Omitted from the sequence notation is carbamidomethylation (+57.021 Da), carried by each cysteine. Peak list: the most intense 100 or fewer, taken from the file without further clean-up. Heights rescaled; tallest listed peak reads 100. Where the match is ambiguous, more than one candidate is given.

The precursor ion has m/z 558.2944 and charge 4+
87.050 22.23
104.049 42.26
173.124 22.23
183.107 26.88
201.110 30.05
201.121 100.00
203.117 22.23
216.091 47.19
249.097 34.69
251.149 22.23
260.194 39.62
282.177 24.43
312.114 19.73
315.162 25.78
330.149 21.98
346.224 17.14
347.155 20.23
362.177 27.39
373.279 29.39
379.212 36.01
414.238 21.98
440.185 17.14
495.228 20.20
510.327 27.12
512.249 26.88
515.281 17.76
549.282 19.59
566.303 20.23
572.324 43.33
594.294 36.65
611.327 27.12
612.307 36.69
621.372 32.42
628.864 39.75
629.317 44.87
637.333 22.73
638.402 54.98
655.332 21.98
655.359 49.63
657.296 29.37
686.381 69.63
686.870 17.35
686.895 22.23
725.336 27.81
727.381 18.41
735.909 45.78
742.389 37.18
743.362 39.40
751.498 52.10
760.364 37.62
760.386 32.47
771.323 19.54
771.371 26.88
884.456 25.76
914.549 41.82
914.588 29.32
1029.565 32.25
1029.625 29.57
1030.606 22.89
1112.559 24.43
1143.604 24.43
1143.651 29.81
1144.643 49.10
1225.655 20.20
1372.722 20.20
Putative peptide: VTVNTNMVDLNDYLQHILK
Confidence: 99%
Calculated mass: 2229.1464 Da; Error: +1.0 ppm; Explained intensity: 33%; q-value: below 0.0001; From protein: Coatomer subunit beta (COPB1, P53618); Organism: Homo sapiens; Measured neutral mass: 2229.148 Da
Peak identities:
y2 260.194
y3 373.279
y5 638.402
y7 914.549
y8 1029.565
y9 1143.604
y10 2+ 628.864
y12 2+ 735.909
b2 201.121
b4 414.238
b5 515.281
b6 629.317
b7 760.364
y5-NH3 621.372
y12-NH3 2+ 727.381
b3-H2O 282.177
b6-H2O 611.327
b6-NH3 612.307

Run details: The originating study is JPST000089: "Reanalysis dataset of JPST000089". In terms of species, the sample is from Homo sapiens. The digestion used trypsin. The mass spectrometer was TripleTOF 5600.